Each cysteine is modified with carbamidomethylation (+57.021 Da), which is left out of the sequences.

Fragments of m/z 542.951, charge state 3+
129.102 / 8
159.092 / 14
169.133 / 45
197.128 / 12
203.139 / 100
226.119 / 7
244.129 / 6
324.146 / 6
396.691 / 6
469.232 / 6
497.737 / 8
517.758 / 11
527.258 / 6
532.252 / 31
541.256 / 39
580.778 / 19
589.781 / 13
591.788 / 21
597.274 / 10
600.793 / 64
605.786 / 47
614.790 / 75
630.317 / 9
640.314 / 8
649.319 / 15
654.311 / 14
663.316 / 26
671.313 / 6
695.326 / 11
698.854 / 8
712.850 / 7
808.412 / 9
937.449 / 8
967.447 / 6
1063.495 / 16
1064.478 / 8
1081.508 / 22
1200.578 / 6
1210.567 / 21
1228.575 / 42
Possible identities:
  DKQWHLEGSFPVLA, probability 99%
Modifications: none | Elemental formula: C76H111N19O21 | Monoisotopic mass: 1625.8202 Da | Bonds covered: 9 of 13 | Protein match: Beta-crystallin B1 (CRYBB1, P53674)
Labelled peaks:
Imm-W: 159.092
internal-PV-CO: 169.133
internal-PV: 197.128
y2: 203.139
b2-H2O: 226.119
b2: 244.129
internal-WH: 324.146
b7 2+: 469.232
b8 2+: 497.737
b9-H2O 2+: 532.252
b9 2+: 541.256
b10-H2O 2+: 605.786
b10 2+: 614.790
b11-H2O 2+: 654.311
b11 2+: 663.316
b5: 695.326
b12 2+: 712.850
b6: 808.412
b7: 937.449
b9-H2O: 1063.495
b9-NH3: 1064.478
b9: 1081.508
a10: 1200.578
b10-H2O: 1210.567
b10: 1228.575

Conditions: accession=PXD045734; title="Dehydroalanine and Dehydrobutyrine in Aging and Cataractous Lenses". Sample: Homo sapiens. Enzyme: trypsin. The peptide ions were fragmented by HCD; the mass spectrometer was Q Exactive.